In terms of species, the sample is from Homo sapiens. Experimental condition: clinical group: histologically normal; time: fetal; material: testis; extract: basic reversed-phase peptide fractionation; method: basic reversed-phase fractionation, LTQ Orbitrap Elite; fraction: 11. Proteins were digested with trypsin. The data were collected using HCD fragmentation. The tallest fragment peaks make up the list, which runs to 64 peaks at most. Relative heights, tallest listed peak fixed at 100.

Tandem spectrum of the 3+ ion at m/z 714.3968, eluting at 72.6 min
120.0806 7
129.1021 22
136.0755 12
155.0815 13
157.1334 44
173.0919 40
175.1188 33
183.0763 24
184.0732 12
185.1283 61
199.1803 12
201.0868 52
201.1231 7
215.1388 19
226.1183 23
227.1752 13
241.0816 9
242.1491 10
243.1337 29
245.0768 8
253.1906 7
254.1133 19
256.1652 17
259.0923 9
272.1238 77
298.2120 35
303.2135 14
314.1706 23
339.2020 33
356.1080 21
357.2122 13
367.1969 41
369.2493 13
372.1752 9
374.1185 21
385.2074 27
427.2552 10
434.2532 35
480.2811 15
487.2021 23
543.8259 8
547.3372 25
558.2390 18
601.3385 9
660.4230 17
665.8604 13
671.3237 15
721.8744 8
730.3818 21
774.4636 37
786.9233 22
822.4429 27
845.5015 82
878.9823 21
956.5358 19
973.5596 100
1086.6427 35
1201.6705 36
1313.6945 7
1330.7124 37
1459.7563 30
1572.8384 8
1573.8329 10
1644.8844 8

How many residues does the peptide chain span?
Residues: 19.

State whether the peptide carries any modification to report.
None.

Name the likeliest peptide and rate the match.
EAALLALEEDIQANLIMKR
Posterior probability: 99%

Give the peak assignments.
internal-AL-28 157.1334; a2 173.0919; y1 175.1188; b2-18 183.0763; internal-AL 185.1283; internal-LL-28 199.1803; b2 201.0868; internal-LE-28 215.1388; internal-LL 227.1752; internal-EE-18 241.0816; internal-IQ 242.1491; internal-LE 243.1337; internal-ED 245.0768; b3-18 254.1133; internal-AAL 256.1652; internal-EE 259.0923; b3 272.1238; internal-ALL 298.2120; y2 303.2135; internal-ALE 314.1706; internal-EED-18 356.1080; a4 357.2122; b4-18 367.1969; internal-AALL 369.2493; internal-LEE 372.1752; internal-EED 374.1185; b4 385.2074; internal-LALE 427.2552; y3 434.2532; b5-18 480.2811; internal-LEED 487.2021; y9^2 543.8259; y4 547.3372; y10^2 601.3385; y5 660.4230; y11^2 665.8604; y12-17^2 721.8744; y12^2 730.3818; y6 774.4636; y13^2 786.9233; y14^2 822.4429; y7 845.5015; y15^2 878.9823; y8-17 956.5358; y8 973.5596; y9 1086.6427; y10 1201.6705; y11-17 1313.6945; y11 1330.7124; y12 1459.7563; y13 1572.8384; y13 isotope 1573.8329